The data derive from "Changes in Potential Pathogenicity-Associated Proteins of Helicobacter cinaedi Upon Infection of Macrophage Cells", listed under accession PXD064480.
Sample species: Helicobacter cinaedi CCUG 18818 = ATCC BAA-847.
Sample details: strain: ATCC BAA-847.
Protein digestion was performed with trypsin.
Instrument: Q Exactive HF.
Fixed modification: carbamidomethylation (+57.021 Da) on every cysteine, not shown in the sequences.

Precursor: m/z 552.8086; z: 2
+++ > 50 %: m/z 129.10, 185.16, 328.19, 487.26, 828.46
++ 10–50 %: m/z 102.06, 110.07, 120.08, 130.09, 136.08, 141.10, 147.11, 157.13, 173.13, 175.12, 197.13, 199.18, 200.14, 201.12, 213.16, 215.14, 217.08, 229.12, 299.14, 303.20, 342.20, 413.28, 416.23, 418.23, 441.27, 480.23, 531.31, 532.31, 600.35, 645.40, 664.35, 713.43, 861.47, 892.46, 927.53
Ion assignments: 828.46: y8-CH4SO, 185.16: a2, 328.19: b3, 487.26: y9-H2O(2+), 892.46: y8, 600.35: y6-CH4SO, 213.16: b2, 664.35: y6, 713.43: y7-CH4SO, 175.12: y1, 480.23: y4, 342.20: internal-DLI, 416.23: y4-CH4SO, 441.27: b4, 927.53: y9-CH4SO
Peptide call: IVDLIASAM(+15.99)R
ID confidence: very strong
Mods: oxidation on M9
Chemical formula: C47H85N13O15S
Error: +1.6 ppm
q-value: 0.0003
Protein: Lon protease (lon, A0AAI8ML68)
Protein's organism: Helicobacter cinaedi
Neutral mass: 1103.603 Da